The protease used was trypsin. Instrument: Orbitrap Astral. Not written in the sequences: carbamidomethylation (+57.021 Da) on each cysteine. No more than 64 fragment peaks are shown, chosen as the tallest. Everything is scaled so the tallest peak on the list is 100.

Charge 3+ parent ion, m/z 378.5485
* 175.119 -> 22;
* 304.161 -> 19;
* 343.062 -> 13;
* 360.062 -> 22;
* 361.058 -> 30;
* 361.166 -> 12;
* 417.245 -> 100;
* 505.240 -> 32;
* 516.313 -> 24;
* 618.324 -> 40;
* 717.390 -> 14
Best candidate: KGGFDLVLER, probability 0.99
Matched intensity: 76%; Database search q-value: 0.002; Measured neutral mass: 1132.624 Da; Residues whose order the peaks leave open: K1-D5
Fragment assignments:
175.119 y1
304.161 y2
417.245 y3
505.240 b5
516.313 y4
618.324 b6
717.390 b7